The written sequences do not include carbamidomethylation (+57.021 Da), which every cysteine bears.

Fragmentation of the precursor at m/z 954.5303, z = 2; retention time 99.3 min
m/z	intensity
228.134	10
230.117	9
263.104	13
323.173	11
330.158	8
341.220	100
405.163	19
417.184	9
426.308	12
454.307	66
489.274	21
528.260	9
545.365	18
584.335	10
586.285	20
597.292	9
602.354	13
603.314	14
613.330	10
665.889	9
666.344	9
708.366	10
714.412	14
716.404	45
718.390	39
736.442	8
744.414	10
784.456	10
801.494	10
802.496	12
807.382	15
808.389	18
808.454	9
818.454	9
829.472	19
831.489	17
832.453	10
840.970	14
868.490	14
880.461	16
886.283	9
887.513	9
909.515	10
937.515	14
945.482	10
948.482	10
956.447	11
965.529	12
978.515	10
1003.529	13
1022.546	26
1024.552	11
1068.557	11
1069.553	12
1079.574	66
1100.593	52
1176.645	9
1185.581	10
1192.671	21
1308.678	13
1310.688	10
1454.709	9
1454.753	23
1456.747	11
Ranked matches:
1. NILIFDLGGGTFDVSVLK, 90%
Modifications: none | Calculated mass: 1907.0404 Da | Precursor mass error: +3.0 ppm | Explained intensity: 46% | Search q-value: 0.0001 | Neutral mass: 1907.046 Da | Stretches of unproven order: N1-I2, F5-D6, G10-D13, V14-K18
Ion assignments:
228.134	10	b2
230.117	9	unknown
263.104	13	int. FD
323.173	11	unknown
330.158	8	unknown
341.220	100	b3
405.163	19	unknown
417.184	9	unknown
426.308	12	a4
454.307	66	b4
489.274	21	int. LIFD
528.260	9	unknown
545.365	18	y5
584.335	10	b5-NH3
586.285	20	unknown
597.292	9	unknown
602.354	13	unknown
603.314	14	unknown
613.330	10	unknown
665.889	9	unknown
666.344	9	unknown
708.366	10	unknown
714.412	14	unknown
716.404	45	b6
718.390	39	unknown
736.442	8	unknown
744.414	10	unknown
784.456	10	unknown
801.494	10	unknown
802.496	12	unknown
807.382	15	unknown
808.389	18	unknown
808.454	9	unknown
818.454	9	unknown
829.472	19	b7
831.489	17	unknown
832.453	10	y16-NH3 2+
840.970	14	y16 2+
868.490	14	b8-H2O
880.461	16	unknown
886.283	9	unknown
887.513	9	unknown
909.515	10	unknown
937.515	14	unknown
945.482	10	unknown
948.482	10	unknown
956.447	11	unknown
965.529	12	y9
978.515	10	unknown
1003.529	13	unknown
1022.546	26	y10
1024.552	11	unknown
1068.557	11	unknown
1069.553	12	unknown
1079.574	66	y11
1100.593	52	unknown
1176.645	9	unknown
1185.581	10	unknown
1192.671	21	y12
1308.678	13	unknown
1310.688	10	unknown
1454.709	9	unknown
1454.753	23	y14
1456.747	11	unknown

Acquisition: The origin of the sample is Adineta vaga. Recorded for this sample: material: whole animal soluble protein extract. The protease used was trypsin. The experiment used timsTOF Pro as its mass spectrometer.